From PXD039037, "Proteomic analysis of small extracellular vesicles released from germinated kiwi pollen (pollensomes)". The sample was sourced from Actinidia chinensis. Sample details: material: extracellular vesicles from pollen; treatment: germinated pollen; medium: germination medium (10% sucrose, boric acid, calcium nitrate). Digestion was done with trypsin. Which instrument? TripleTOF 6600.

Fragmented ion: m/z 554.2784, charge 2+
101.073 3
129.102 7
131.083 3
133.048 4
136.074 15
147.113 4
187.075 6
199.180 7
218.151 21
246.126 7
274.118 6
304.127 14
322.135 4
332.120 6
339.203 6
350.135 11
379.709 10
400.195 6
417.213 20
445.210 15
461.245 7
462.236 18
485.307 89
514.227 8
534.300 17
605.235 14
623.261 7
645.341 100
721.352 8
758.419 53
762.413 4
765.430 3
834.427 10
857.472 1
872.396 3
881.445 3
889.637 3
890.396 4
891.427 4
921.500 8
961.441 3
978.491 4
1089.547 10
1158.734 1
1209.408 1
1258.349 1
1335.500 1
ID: EGYLC[Carbamidomethyl]PAVAK
Posterior probability: 99%
Matched intensity: 71% | Bond coverage: 7 of 9 | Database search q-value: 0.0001 | Measured neutral mass: 1106.542 Da
Ions assigned: 645.341 (y6), 485.307 (y5), 758.419 (y7), 218.151 (y2), 136.074 (Imm-Y), 445.210 (b4-H2O), 605.235 (b5-H2O), 350.135 (b3), 379.709 (y7++), 921.500 (y8), 623.261 (b5), 129.102 (y1-H2O), 461.245 (y8++), 187.075 (b2), 332.120 (b3-H2O), 339.203 (internal-PAVA), 147.113 (y1), 322.135 (a3), 890.396 (b8), 978.491 (y9), 872.396 (b8-H2O), 961.441 (b9)